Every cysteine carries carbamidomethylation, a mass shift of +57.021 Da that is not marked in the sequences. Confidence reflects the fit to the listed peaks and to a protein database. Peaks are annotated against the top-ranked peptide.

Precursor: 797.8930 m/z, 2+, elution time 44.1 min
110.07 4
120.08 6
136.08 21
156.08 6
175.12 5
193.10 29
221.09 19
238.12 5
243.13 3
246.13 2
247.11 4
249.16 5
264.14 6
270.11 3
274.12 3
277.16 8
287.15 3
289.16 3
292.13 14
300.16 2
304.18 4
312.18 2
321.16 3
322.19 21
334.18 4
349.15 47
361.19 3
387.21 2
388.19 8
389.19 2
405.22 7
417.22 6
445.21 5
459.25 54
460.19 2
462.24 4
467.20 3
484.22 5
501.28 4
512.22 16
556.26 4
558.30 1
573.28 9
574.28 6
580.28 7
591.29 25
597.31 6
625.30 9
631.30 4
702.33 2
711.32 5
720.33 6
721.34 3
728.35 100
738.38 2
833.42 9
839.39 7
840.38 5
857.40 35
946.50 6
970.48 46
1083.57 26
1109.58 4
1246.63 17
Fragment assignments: {"y1 +H": 156.08, "y2 +R": 312.18, "y3 +F": 459.25, "y4 +D": 574.28, "y5 +G": 631.30, "y6 +P": 728.35, "y7 +E": 857.40, "y8 +L": 970.48, "y9 +L": 1083.57, "y10 +Y": 1246.63, "b2 +GY": 221.09, "b3 +Q": 349.15, "b4 +Y": 512.22, "b5 +L": 625.30, "b6 +L": 738.38, "y6-NH3": 711.32, "y7-H2O": 839.39, "a2": 193.10, "a3": 321.16, "a4": 484.22, "a5": 597.31, "int LE": 243.13, "int YL-CO": 249.16, "int YQ-CO": 264.14, "int PGD": 270.11, "int YL": 277.16, "int YQ": 292.13, "int FR": 304.18, "int QYL": 405.22, "int PGDFR": 573.28, "immonium H": 110.07, "immonium F": 120.08, "immonium Y": 136.08}
Shortlist:
#1 GYQYLLEPGDFRH [very strong]
Molecular formula: C74H103N19O21 | Theoretical neutral mass: 1593.7576 Da | Precursor mass error: +8.7 ppm | Bonds covered: 11 of 12 | From protein: Beta-crystallin B1 (CRYBB1, P53674) | Residues: 203-215 | Protein's organism: Homo sapiens | Stretches of unproven order: G1-Y2

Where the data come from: Organism: Homo sapiens. Note that fragmentation was by HCD.